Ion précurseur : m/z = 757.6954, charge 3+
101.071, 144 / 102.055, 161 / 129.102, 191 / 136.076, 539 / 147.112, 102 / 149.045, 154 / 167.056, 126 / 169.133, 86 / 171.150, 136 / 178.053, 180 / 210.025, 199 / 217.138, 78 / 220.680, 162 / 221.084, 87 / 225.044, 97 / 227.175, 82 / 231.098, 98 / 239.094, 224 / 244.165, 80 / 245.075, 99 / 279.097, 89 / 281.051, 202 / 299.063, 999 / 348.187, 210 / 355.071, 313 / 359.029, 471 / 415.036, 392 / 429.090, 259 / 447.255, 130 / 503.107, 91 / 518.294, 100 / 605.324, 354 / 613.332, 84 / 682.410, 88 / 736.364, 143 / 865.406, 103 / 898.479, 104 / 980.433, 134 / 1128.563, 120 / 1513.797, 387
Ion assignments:
* 102.055 = Imm-E
* 129.102 = y1-18
* 136.076 = Imm-Y
* 147.112 = y1
* 348.187 = y3
* 447.255 = y4
* 518.294 = y5
* 605.324 = y6
* 682.410 = b6
* 736.364 = y7
* 865.406 = y8
* 898.479 = b8
* 980.433 = y9
Potential peptides:
1) KPITEISETEYDEMSAVNSK (prob. 0.99)
Calculated monoisotopic mass: 2270.0624 Da; Mass error: +0.9 ppm; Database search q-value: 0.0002; Residues whose order the peaks leave open: K1-I6, S7-E8, T9-Y11, N18-S19

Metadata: For digestion, trypsin was used. Run on Orbitrap Fusion. Fragments with a clear isotope pattern were recalculated as singly charged ions.